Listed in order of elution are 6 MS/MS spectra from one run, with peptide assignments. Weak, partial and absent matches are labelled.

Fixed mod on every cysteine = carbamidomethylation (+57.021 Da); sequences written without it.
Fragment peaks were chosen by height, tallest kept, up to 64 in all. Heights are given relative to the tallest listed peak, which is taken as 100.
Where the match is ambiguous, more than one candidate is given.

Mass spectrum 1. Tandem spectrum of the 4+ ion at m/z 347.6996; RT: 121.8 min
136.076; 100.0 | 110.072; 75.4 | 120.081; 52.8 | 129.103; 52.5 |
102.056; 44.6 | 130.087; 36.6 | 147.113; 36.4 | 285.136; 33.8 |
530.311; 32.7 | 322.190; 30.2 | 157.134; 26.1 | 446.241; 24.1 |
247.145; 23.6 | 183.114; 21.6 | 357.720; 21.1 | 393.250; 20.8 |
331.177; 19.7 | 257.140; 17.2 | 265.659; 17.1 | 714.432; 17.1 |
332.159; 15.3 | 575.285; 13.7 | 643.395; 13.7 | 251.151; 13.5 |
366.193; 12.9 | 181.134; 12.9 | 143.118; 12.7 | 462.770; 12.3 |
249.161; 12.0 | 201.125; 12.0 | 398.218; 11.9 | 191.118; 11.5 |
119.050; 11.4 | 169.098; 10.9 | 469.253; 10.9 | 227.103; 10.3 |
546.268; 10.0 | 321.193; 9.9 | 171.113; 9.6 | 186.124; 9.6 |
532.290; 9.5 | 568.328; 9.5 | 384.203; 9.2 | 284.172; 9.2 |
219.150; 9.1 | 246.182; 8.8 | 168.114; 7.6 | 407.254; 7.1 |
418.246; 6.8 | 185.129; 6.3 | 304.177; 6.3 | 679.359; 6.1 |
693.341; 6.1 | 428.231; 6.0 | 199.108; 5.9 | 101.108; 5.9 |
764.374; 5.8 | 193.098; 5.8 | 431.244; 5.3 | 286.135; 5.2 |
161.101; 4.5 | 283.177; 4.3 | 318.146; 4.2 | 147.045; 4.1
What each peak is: y1 +K (147.113), y2 +V (246.182), y3 +F (393.250), y4 +H (530.311), y4²⁺ (265.659), y5 +L (643.395), y6 +A (714.432), y6²⁺ (357.720), y7²⁺ +V (407.254), b2 +KG (186.124), b4 +YP (446.241), b5 +E (575.285), y1-H2O (129.103), y1-NH3 (130.087), y8-H2O²⁺ (462.770), b2-H2O (168.114), b2-NH3 (169.098), b3-H2O (331.177), b3-NH3 (332.159), b4-H2O (428.231), a1 (101.108), a3 (321.193), a4 (418.246), int(VA-CO) (143.118), int(AL-CO) (157.134), int(VA) (171.113), int(AL) (185.129), int(PE-CO) (199.108), int(FV-CO) (219.150), int(PE) (227.103), int(FV) (247.145), int(LH) (251.151), int(HF-CO) (257.140), int(HF) (285.136), int(GYP) (318.146), int(ALH) (322.190), int(HFV) (384.203), int(LHF) (398.218), int(ALHF) (469.253), imm(E) (102.056), imm(H) (110.072), imm(F) (120.081), imm(Y) (136.076)
Proposed sequence: KGYPEVALHFVK
Match confidence: confident, 99%
Chemical formula: C67H102N16O16 | Protein's organism: Homo sapiens

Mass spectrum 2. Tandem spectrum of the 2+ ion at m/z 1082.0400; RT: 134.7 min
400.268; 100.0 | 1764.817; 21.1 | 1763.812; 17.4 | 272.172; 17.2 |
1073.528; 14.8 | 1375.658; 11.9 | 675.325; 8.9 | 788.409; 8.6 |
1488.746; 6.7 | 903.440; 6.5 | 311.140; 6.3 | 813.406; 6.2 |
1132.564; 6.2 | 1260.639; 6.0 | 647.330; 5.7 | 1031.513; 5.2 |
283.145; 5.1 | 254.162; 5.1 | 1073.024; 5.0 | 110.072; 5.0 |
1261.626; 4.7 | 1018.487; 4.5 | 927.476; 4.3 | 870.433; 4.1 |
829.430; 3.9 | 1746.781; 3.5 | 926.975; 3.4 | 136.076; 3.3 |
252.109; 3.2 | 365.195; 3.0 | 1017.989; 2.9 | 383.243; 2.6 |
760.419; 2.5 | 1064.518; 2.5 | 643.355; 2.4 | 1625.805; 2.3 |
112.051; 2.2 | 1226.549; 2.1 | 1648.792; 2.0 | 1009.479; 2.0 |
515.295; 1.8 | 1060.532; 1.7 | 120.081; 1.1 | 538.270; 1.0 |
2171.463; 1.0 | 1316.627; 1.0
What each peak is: y3 +PRK (400.268), y4 +D (515.295), y5 +Q (643.355), y6 +W (829.430), y10 (1260.639), y11 +D (1375.658), y12 +I (1488.746), y13 +H (1625.805), y13²⁺ (813.406), y14²⁺ +N (870.433), y15²⁺ +L (926.975), b2 +YF (311.140), b4 +LN (538.270), b5 +H (675.325), b6 +I (788.409), b7 +D (903.440), b8 +Q (1031.513), b9 +T (1132.564), b13 (1648.792), b14 +D (1763.812), y3-NH3 (383.243), b11-H2O (1316.627), b14-NH3 (1746.781), a2 (283.145), a5 (647.330), a6 (760.419), p-H2O²⁺ (1073.024), p-NH3²⁺ (1073.528), int(NH) (252.109), int(PR) (254.162), int(LNH) (365.195), imm(H) (110.072), imm(F) (120.081), imm(Y) (136.076), y15²⁺ isotope (927.476), b14 isotope (1764.817)
Proposed sequence: YFLNHIDQTTTWQDPRK
Match confidence: confident, 99%
Chemical formula: C98H143N27O29 | Protein's organism: Homo sapiens

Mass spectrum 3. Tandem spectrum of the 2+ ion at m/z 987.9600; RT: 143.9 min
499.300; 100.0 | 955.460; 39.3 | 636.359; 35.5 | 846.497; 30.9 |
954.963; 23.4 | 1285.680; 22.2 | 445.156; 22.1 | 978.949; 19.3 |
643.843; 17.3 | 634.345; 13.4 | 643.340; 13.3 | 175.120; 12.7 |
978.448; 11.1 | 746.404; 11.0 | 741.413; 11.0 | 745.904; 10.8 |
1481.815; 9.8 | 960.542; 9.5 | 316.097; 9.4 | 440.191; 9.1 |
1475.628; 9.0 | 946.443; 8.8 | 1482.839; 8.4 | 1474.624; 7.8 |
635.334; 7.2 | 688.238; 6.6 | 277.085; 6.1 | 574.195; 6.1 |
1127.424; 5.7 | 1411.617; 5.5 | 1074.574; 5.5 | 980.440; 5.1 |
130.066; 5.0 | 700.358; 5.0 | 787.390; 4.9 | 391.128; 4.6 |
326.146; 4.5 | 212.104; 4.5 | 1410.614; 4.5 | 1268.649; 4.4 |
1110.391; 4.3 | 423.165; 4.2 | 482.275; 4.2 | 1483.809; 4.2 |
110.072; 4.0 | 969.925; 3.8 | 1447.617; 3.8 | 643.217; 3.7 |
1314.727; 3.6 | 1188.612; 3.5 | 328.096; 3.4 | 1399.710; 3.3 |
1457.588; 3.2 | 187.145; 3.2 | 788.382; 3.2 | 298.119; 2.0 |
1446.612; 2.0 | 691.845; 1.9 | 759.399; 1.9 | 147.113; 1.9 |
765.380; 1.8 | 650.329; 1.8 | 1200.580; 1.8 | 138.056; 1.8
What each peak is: y1 +R (175.120), y4 +PNL (499.300), y5 +H (636.359), y7 +PI (846.497), y8 +N (960.542), y9 +N (1074.574), y10 +N (1188.612), y11 +P (1285.680), y11²⁺ (643.340), y12 +N (1399.710), y12²⁺ (700.358), y4-NH3 (482.275), y11-NH3 (1268.649), y12-NH3²⁺ (691.845), b2-H2O (298.119), p-H2O²⁺ (978.949), int(NP) (212.104), int(NPN) (326.146), int(NPNN) (440.191), int(PNNNPI) (650.329), imm(H) (110.072), y11²⁺ isotope (643.843)
Proposed sequence: Q(+0.98)WMENPNNNPIHPNLR
Match confidence: likely, 65%
Also possible: QWMENPNNNPIHPNLR picked at isotope +1 (unlikely, 15%); QWMEN(+0.98)PNNNPIHPNLR (unlikely, 5%)
Protein's organism: Homo sapiens

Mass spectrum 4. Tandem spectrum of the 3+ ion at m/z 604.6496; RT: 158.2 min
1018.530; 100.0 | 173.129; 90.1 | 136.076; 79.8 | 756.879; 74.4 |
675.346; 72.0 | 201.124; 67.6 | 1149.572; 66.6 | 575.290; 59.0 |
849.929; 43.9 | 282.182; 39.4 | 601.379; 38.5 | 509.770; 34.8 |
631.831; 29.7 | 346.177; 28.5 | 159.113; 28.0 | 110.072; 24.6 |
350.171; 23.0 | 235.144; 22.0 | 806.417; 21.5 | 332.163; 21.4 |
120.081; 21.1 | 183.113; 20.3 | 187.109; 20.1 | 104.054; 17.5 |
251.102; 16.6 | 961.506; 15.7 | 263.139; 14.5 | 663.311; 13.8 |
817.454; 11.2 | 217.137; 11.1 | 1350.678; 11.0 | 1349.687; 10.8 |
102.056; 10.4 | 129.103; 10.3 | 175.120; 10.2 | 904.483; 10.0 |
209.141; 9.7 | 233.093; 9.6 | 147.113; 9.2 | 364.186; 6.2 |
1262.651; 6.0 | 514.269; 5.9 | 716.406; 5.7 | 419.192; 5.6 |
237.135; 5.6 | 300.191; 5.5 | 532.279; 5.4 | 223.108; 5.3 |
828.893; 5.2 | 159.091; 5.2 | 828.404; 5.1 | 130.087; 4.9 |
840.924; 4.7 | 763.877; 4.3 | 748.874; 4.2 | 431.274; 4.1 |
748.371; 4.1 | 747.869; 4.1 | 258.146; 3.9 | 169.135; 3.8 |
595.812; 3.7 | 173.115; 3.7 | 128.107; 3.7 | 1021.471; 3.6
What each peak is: y1 +K (147.113), y3 +RQ (431.274), y5 +GL (601.379), y6 +D (716.406), y7 +T (817.454), y8 +S (904.483), y9 +G (961.506), y10 +G (1018.530), y10²⁺ (509.770), y11 +M (1149.572), y11²⁺ (575.290), y12 +I (1262.651), y12²⁺ (631.831), y13 +S (1349.687), y13²⁺ (675.346), y14²⁺ +Y (756.879), y15²⁺ +V (806.417), y16²⁺ +S (849.929), b2 +IS (201.124), b3 +V (300.191), y1-H2O (129.103), y1-NH3 (130.087), y2-NH3 (258.146), y14-H2O²⁺ (747.869), y14-NH3²⁺ (748.371), y16-H2O²⁺ (840.924), b2-H2O (183.113), b3-H2O (282.182), b5-H2O (532.279), a2 (173.129), int(SV-CO) (159.113), int(SV) (187.109), int(YS-CO) (223.108), int(YS-H2O) (233.093), int(VY-CO) (235.144), int(YS) (251.102), int(VY) (263.139), int(SIM) (332.163), int(YSI-H2O) (346.177), int(SVY) (350.171), int(YSI) (364.186), imm(M) (104.054), imm(Y) (136.076), y14-NH3²⁺ isotope (748.874)
Proposed sequence: ISVYSIMGGSTDGLRQK
Match confidence: confident, 99%
Chemical formula: C77H130N22O26S | Protein's organism: Homo sapiens

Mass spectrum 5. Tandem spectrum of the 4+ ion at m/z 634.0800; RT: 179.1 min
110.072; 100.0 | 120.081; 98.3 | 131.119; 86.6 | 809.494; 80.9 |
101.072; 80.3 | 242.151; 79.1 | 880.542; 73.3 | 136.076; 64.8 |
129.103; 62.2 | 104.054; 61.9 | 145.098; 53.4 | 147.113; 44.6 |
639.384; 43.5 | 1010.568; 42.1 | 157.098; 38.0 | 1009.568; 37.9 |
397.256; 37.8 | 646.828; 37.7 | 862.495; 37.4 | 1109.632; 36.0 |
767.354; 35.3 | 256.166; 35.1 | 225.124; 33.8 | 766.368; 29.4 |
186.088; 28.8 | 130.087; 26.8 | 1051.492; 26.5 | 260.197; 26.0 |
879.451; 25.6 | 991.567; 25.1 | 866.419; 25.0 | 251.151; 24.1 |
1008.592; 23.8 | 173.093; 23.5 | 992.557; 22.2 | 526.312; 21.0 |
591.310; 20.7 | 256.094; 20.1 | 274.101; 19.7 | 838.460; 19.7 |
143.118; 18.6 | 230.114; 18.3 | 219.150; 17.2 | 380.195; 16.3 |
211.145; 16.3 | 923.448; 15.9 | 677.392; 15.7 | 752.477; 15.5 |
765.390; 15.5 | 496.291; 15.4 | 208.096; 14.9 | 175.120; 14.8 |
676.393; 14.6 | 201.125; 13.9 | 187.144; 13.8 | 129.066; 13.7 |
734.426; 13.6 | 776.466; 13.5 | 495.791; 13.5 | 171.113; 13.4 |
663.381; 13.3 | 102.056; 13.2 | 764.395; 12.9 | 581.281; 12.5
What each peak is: y1 +K (147.113), y2 +L (260.197), y3 +H (397.256), y5 +LE (639.384), y6 +L (752.477), y7 +G (809.494), y8 +A (880.542), y9 +Q (1008.592), y10 +T (1109.632), y21³⁺ (764.395), b2 +LQ (242.151), b7 (767.354), b12²⁺ (646.828), y1-H2O (129.103), y1-NH3 (130.087), y9-NH3 (991.567), y9-H2O²⁺ (495.791), y9-NH3²⁺ (496.291), b2-NH3 (225.124), int(LEH) (380.195), imm(Q) (101.072), imm(E) (102.056), imm(M) (104.054), imm(H) (110.072)
Proposed sequence: LQGEMAHIQVGQMTQAGLLEHLK picked at isotope +1
Match confidence: likely, 65%
Also possible: LQGEMAHIQVGQ(+0.98)MTQAGLLEHLK (unlikely, 10%); LQGEMAHIQ(+0.98)VGQMTQAGLLEHLK (unlikely, 10%)
Protein's organism: Homo sapiens

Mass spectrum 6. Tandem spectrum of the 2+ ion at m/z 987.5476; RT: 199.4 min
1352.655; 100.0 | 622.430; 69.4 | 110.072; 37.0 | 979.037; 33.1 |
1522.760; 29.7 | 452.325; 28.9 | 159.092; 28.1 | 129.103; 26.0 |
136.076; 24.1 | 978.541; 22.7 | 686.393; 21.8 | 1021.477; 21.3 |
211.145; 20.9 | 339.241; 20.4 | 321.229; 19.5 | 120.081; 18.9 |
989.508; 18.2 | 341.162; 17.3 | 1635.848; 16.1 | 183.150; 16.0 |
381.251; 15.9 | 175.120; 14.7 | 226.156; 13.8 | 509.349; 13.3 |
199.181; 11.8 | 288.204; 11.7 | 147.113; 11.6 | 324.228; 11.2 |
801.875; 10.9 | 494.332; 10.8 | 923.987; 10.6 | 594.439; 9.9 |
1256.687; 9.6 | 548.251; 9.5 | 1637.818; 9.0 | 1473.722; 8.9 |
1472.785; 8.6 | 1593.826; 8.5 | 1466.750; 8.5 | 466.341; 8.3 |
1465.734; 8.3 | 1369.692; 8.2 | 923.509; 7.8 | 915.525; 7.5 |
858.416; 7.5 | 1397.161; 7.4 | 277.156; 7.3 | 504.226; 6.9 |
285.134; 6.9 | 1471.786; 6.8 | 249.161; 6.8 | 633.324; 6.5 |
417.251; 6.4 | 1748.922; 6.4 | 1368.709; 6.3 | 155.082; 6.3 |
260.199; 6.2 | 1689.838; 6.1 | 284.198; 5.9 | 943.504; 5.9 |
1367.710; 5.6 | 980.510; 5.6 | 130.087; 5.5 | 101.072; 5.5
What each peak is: y1 +R (175.120), y2 +L (288.204), y3 +E (417.251), y5 +SE (633.324), y11 (1352.655), y12 +L (1465.734), y13 +G (1522.760), y14 +L (1635.848), y15 +L (1748.922), b2 +KP (226.156), b3 +L (339.241), b4 +L (452.325), b5 +G (509.349), b6 +L (622.430), b3-H2O (321.229), a6 (594.439), p-H2O²⁺ (978.541), p-NH3²⁺ (979.037), int(PL-CO) (183.150), int(PL) (211.145), int(LLG) (284.198), int(PLL) (324.228), int(PLLG) (381.251), int(PLLGL) (494.332), imm(Q) (101.072), imm(Y) (136.076), y12 isotope (1466.750)
Proposed sequence: KPLLGLPSYMLQSEELR
Match confidence: probable, 90%
Chemical formula: C89H148N22O26S | Protein's organism: Homo sapiens

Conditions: Species: Homo sapiens. Conditions of this sample: material: cells; extract: HLA class I bound peptides (immunoprecipitation); fraction: SCX fraction 3. The technique used to fragment the peptides was HCD.